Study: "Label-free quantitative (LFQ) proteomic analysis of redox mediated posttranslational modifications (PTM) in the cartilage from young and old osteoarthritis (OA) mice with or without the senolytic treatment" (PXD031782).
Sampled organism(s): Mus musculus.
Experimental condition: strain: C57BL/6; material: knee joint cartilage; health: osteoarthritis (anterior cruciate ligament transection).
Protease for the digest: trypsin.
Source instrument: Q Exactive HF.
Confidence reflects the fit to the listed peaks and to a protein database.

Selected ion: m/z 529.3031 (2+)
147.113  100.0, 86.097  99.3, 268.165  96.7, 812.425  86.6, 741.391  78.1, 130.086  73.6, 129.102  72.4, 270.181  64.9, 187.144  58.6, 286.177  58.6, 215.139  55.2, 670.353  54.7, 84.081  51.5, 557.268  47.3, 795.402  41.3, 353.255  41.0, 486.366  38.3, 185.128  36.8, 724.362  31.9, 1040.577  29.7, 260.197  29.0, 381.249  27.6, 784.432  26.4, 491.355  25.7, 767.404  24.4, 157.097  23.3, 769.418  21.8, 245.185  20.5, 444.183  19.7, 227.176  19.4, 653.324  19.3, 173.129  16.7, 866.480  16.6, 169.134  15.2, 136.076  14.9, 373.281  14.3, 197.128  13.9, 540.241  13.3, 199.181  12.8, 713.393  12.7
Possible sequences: {"[Carbamyl]-REDLLAAVK": "80%"}
Measured neutral mass: 1056.592 Da
Peak identities: y1 147.113 | immonium L/I 86.097 | b7 812.425 | b6 741.391 | y1-NH3 130.086 | y1-H2O 129.102 | b5 670.353 | immonium K-NH3 84.081 | b4 557.268 | b7-NH3 795.402 | internal LA 185.128 | b6-NH3 724.362 | a7 784.432 | b3 444.183 | internal LL 227.176 | b5-NH3 653.324 | b4-NH3 540.241 | internal LL-CO 199.181 | a6 713.393